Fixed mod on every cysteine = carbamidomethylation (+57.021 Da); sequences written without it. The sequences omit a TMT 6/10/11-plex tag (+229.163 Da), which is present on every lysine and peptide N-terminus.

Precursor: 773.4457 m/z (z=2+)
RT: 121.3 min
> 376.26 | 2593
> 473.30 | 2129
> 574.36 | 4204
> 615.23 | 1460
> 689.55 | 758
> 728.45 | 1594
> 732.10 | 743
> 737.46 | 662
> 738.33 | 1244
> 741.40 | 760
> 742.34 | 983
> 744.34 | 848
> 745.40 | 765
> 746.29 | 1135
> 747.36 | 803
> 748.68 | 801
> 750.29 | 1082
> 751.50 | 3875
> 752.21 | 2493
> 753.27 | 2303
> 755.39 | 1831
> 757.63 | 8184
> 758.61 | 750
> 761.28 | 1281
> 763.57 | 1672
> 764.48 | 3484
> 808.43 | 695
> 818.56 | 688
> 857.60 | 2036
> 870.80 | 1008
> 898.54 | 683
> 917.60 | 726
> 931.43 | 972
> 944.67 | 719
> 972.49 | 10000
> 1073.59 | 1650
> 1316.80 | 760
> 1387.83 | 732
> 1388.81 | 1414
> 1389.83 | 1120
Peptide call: SGLQLEDTPK 99%
Modifications: only the fixed ones
Theoretical neutral mass: 1544.8816 Da
Intensity explained: 44%
Cleavages seen: 6 of 9
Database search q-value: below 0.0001
Source protein: 5-oxoprolinase (Oplah, P97608)
Precursor neutral mass: 1544.877 Da
Order not shown by the fragments: S1-Q4
Identified fragments:
| m/z | ion |
|---|---|
| 376.26 | y1 |
| 473.30 | y2 |
| 574.36 | y3 |
| 689.55 | y4 |
| 818.56 | y5 |
| 931.43 | y6 |
| 728.45 | b5 |
| 857.60 | b6 |
| 972.49 | b7 |
| 1073.59 | b8 |
| 615.23 | b4 or y9^2 |
| 764.48 | p-18^2 |

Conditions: The analysed material came from Rattus norvegicus. Experimental condition: strain: Han Wistar (RjHan:WI); time: 12 weeks on diet; diet: CDAA and CSAA animals mixed in one TMT plex. Peptides were produced with trypsin as the protease. Instrument and fragmentation method: Orbitrap Fusion Lumos, CID. MS2 resolution: low (0.5 m/z tolerance).